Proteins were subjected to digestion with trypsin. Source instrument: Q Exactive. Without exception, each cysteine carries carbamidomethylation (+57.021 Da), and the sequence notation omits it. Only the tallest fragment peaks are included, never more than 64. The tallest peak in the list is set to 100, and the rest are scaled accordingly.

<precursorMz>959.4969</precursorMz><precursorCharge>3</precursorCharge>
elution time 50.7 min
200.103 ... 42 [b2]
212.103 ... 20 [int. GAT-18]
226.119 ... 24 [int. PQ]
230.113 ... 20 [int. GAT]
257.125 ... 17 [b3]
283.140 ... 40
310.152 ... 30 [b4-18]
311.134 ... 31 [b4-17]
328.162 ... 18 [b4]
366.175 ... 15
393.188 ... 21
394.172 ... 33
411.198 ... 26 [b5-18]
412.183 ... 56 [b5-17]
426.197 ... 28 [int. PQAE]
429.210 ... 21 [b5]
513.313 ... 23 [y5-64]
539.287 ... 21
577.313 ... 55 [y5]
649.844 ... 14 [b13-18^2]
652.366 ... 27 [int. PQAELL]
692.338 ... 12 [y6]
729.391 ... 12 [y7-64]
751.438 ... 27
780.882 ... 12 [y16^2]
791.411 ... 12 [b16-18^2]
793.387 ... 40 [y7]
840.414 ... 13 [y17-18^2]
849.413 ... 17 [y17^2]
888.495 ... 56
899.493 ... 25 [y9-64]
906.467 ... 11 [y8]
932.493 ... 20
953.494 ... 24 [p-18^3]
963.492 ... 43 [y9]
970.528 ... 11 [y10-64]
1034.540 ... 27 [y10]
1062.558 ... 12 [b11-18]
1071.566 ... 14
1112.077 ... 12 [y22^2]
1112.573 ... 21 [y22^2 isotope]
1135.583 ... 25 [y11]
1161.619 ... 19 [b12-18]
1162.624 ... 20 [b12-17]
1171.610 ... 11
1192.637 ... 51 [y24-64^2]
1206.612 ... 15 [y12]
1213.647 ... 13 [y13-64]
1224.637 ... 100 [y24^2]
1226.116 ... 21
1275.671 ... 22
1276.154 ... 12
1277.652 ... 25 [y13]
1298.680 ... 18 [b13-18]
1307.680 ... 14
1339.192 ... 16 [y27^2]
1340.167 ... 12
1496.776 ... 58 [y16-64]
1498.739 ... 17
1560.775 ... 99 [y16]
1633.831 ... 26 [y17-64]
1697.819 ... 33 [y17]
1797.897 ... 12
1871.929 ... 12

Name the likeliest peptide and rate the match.
QAGATPQAELLVHPADAATAGITDGVM[+15.9949]VR (90%)

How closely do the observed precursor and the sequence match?
Compared with the calculated m/z (959.4905), the error amounts to +6.6 ppm.

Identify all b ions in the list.
b2, b3, b4 and b5.

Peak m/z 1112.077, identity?
m/z 1112.077 is labelled y22^2, which refers to the last 22 residues (AELLVHPADAATAGITDGVMVR), charge 2+.